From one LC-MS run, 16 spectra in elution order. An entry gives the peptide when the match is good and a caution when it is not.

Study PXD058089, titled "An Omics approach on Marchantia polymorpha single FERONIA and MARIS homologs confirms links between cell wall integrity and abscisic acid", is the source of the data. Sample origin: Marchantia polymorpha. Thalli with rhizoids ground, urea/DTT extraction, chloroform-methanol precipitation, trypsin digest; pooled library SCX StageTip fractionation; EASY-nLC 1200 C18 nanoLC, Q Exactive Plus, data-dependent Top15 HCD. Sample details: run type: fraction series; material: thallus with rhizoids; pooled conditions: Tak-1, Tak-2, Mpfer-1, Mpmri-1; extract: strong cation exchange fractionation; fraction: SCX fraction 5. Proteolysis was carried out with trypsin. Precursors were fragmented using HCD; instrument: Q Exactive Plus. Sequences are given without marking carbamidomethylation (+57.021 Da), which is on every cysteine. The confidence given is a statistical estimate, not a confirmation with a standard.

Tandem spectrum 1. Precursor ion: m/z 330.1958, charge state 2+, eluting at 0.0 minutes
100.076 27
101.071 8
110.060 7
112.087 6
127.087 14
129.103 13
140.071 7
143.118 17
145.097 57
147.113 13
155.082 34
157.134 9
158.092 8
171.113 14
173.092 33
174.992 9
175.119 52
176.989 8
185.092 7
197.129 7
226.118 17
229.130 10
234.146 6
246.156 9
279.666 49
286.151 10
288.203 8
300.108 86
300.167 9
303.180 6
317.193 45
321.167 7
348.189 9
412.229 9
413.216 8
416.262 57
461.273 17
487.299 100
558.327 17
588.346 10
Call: ATAVAAR
Certainty: 95%
Competing matches: none
Elemental formula: C27H50N10O9
Theoretical neutral mass: 658.3762 Da
Mass error: +1.2 ppm
Explained intensity: 57%
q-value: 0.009
Order taken from the database: none
Labelled peaks: 112.087 immonium R-NH3; 143.118 internal AV-CO; 145.097 a2; 155.082 b2-H2O; 158.092 y1-NH3; 171.113 internal AV; 173.092 b2; 175.119 y1; 226.118 b3-H2O; 229.130 y2-NH3; 246.156 y2; 300.167 y3-NH3; 317.193 y3; 416.262 y4; 487.299 y5; 588.346 y6

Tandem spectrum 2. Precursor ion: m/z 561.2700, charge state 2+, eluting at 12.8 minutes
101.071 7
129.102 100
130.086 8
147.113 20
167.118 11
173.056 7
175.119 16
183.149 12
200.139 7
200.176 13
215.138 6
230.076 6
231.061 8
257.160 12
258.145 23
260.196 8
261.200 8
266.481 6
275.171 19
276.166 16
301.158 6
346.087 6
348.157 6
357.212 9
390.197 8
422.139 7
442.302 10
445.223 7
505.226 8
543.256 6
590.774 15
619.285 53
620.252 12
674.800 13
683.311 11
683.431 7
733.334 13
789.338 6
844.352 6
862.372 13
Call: unassigned

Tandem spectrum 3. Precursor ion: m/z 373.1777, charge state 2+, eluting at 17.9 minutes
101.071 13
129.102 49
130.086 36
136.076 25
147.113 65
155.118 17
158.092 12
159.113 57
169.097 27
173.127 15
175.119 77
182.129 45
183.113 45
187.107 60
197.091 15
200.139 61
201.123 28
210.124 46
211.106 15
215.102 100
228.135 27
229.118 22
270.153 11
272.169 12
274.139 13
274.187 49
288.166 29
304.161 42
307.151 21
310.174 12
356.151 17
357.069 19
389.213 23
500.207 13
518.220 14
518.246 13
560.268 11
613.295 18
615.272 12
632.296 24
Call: no confident match

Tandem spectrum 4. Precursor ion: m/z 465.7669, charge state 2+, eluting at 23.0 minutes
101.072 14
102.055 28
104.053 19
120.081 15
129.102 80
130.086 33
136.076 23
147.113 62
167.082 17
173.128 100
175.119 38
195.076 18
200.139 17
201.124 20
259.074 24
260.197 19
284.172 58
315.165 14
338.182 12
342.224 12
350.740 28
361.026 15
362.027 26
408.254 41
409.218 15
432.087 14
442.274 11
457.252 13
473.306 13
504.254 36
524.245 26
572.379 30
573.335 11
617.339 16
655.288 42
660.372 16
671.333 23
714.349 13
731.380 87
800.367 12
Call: KADVDAALK
Certainty: 70%
Competing matches: another sequence or form (prob. 30%)
Labelled peaks: 129.102 y1-H2O; 130.086 y1-NH3; 147.113 y1; 200.139 b2; 260.197 y2; 315.165 b3; 457.252 prec-NH3++; 671.333 b7

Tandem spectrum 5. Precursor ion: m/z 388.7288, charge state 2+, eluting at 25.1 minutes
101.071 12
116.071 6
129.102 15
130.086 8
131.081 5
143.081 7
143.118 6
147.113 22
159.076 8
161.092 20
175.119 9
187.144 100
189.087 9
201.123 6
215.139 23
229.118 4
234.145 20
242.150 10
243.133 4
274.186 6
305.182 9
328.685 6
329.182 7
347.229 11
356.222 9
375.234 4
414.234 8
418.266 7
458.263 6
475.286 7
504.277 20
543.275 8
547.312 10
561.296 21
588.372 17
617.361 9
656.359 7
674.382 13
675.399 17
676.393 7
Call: TSLQISK
Certainty: 98%
Competing matches: none
Elemental formula: C33H61N9O12
Theoretical neutral mass: 775.4440 Da
Mass error: -1.2 ppm
Explained intensity: 34%
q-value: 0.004
Order taken from the database: none
Labelled peaks: 101.071 immonium Q; 129.102 y1-H2O; 130.086 y1-NH3; 147.113 y1; 161.092 a2; 189.087 b2; 234.145 y2; 329.182 internal SLQ; 347.229 y3; 458.263 y4-NH3; 475.286 y4; 588.372 y5; 675.399 y6

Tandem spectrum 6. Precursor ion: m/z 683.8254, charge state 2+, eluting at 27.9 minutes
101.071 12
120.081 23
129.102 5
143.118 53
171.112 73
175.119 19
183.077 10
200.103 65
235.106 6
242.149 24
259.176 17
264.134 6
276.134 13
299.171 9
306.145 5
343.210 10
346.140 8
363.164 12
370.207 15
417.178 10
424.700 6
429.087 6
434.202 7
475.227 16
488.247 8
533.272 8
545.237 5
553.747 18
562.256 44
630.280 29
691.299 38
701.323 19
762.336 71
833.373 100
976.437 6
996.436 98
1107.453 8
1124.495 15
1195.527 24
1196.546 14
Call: unassigned

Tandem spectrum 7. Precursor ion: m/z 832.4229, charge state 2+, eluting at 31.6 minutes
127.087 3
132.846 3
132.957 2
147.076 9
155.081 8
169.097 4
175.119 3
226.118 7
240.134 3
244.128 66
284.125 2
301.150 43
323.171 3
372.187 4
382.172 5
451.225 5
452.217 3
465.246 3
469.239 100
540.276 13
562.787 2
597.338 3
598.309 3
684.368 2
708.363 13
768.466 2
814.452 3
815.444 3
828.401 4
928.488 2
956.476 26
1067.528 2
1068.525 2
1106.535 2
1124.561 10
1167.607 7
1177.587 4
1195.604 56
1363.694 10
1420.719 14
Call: unassigned

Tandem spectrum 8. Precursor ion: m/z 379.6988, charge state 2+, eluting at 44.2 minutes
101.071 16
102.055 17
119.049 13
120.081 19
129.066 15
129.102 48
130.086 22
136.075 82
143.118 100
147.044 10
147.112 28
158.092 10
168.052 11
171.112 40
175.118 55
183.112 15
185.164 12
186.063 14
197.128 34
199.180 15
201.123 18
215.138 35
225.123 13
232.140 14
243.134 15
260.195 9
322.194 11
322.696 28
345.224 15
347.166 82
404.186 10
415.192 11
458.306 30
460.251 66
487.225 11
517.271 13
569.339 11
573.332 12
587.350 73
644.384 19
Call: TPRGDGR
Certainty: 50%
Competing matches: TPRDGGR (prob. 15%); another sequence or form (prob. 35%)
Labelled peaks, taking the likeliest candidate: 158.092 y1-NH3; 171.112 a2; 175.118 y1; 232.140 y2; 347.166 y3; 404.186 y4

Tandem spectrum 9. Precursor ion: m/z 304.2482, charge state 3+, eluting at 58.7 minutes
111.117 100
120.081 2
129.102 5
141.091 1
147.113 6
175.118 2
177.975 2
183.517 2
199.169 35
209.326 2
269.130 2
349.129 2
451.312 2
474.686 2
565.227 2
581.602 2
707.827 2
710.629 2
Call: no confident match

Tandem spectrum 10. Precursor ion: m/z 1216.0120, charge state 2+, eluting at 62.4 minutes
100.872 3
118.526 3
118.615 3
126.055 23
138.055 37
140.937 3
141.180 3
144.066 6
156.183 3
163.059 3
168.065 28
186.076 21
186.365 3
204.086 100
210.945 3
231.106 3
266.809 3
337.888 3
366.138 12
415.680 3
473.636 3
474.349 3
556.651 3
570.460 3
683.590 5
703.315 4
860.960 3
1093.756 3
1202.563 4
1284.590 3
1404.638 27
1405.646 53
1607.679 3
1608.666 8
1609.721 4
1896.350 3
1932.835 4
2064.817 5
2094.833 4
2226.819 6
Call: no reliable match

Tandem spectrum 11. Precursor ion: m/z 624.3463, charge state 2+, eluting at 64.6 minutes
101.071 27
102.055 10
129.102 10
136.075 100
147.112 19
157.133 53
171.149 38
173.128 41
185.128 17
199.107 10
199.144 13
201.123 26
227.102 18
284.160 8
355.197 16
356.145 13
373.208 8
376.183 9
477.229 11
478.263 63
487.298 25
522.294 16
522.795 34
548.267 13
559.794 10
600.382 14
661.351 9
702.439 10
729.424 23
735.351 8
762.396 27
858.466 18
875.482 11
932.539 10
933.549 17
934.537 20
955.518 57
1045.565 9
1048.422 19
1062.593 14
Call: none found

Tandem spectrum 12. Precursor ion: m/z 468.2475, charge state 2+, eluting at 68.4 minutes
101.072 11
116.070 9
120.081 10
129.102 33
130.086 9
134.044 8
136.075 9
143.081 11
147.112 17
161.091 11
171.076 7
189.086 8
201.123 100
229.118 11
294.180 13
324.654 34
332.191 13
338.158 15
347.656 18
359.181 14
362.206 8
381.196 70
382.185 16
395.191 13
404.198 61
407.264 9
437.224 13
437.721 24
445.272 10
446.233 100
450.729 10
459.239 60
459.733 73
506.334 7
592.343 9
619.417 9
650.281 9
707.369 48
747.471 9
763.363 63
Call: DIDFLGQK
Certainty: 85%
Competing matches: another sequence or form (prob. 15%)
Elemental formula: C42H66N10O14
Theoretical neutral mass: 934.4760 Da
Mass error: +4.8 ppm
Explained intensity: 41%
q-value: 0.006
Order taken from the database: D1-I2, G6-Q7
Labelled peaks: 101.072 immonium Q; 120.081 immonium F; 129.102 y1-H2O; 130.086 y1-NH3; 147.112 y1; 201.123 a2; 229.118 b2; 332.191 y3; 445.272 y4; 459.239 prec-H2O++; 459.733 prec-NH3++; 592.343 y5; 707.369 y6

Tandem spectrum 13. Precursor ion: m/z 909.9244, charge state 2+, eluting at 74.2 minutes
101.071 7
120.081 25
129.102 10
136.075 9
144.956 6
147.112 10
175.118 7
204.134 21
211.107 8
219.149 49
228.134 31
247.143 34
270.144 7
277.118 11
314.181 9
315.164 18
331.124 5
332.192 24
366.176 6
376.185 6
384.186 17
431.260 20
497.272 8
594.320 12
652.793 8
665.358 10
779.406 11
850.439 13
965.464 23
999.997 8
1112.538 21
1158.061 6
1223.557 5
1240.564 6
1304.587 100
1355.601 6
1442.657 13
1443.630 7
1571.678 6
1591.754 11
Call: unknown

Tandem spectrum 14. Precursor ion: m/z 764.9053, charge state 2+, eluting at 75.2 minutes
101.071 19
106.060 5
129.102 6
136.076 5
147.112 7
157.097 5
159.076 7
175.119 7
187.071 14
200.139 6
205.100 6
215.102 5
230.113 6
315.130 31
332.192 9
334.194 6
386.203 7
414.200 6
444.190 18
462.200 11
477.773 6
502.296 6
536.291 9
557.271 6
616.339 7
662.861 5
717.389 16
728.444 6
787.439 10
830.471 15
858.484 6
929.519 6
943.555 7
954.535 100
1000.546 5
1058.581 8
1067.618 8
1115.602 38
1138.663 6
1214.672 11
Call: GEQVGDLLTNGINAK
Certainty: 99%
Competing matches: none
Elemental formula: C64H109N19O24
Theoretical neutral mass: 1527.7893 Da
Mass error: +4.4 ppm
Explained intensity: 50%
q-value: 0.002
Order taken from the database: G1-E2, G11-I12, N13-A14
Labelled peaks: 101.071 immonium Q; 129.102 y1-H2O; 147.112 y1; 157.097 internal VG; 159.076 a2; 187.071 b2; 200.139 y2-H2O; 315.130 b3; 332.192 y3; 386.203 a4; 414.200 b4; 502.296 y5; 616.339 y6; 662.861 y13-H2O++; 717.389 y7; 830.471 y8; 943.555 y9; 1058.581 y10; 1115.602 y11; 1214.672 y12

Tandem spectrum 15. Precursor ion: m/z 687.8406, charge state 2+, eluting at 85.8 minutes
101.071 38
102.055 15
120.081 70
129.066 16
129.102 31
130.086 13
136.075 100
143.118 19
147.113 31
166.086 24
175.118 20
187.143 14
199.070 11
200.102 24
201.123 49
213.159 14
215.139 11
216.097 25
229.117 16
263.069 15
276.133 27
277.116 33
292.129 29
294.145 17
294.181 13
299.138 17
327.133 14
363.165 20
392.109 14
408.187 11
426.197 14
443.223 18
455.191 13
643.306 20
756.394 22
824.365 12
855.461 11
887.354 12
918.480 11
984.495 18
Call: no confident match

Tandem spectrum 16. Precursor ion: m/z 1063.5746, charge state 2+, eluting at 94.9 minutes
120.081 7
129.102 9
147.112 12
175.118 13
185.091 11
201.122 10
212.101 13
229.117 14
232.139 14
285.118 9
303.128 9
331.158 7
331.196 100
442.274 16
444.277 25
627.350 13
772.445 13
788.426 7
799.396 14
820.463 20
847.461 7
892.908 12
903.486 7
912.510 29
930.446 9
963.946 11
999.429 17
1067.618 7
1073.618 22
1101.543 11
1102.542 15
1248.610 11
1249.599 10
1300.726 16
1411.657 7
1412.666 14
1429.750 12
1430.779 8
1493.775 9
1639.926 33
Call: STNPSPLENLSTLSQLLPSK
Certainty: 90%
Competing matches: none
Elemental formula: C92H156N24O33
Theoretical neutral mass: 2125.1267 Da
Mass error: +3.8 ppm
Explained intensity: 56%
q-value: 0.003
Order taken from the database: S1-N3, P4-S5, P6-E8, N9-L10, S11-L13, S14-L16, P18-S19
Labelled peaks: 129.102 y1-H2O; 147.112 y1; 185.091 internal PS; 201.122 internal LS; 212.101 internal NP; 285.118 b3-H2O; 303.128 b3; 331.196 y3; 444.277 y4; 772.445 y7; 820.463 y15++; 903.486 y17-H2O++; 912.510 y17++; 1073.618 y10; 1300.726 y12; 1639.926 y15
Further peaks fit a co-eluting peptide: DLIGPAM(ox)YFGLMGDGQPIGR, 2+, precursor 1062.52. Ions: 175.118 y1; 229.117 b2; 232.139 y2; 442.274 y4; 627.350 y6; 799.396 y8; 930.446 y9